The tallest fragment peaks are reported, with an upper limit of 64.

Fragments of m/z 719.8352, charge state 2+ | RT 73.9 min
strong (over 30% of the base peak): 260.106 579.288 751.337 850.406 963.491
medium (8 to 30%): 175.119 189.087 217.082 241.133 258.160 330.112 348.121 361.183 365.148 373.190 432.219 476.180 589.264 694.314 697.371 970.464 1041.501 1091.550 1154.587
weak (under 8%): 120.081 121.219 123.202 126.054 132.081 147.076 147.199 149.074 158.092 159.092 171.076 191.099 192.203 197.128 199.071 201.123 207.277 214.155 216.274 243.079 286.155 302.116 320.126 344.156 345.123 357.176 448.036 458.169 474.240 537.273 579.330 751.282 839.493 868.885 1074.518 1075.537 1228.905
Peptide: DTMQLVGDFAGER (firm, 99%)
Error: +0.0 ppm; Intensity explained: 76%; Cleavages seen: 10 of 12; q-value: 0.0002; Neutral mass: 1437.656 Da; Residues whose order the peaks leave open: D1-T2, G11-E12
Peak annotations: 120.081 (immonium F) | 158.092 (y1-NH3) | 175.119 (y1) | 189.087 (a2) | 199.071 (b2-H2O) | 217.082 (b2) | 260.106 (internal MQ) | 286.155 (y2-H2O) | 320.126 (a3) | 330.112 (b3-H2O) | 344.156 (y3-NH3) | 348.121 (b3) | 361.183 (y3) | 373.190 (internal MQL) | 432.219 (y4) | 458.169 (b4-H2O) | 474.240 (internal TMQL) | 476.180 (b4) | 537.273 (y10-H2O^2) | 579.288 (y5) | 589.264 (b5) | 694.314 (y6) | 751.337 (y7) | 850.406 (y8) | 963.491 (y9) | 1074.518 (y10-NH3) | 1091.550 (y10)

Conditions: The origin of the sample is Candidatus Thiodictyon syntrophicum str. Cad16. Recorded for this sample: strain: Cad16T; genome: GCA_002813775.1; material: cells from in situ dialysis bag culture; medium: autotrophic Pfennig's medium II; setting: Lake Cadagno chemocline, in situ. Proteins were cut into peptides with trypsin. The mass spectrometer used was Q Exactive, with HCD as the fragmentation method.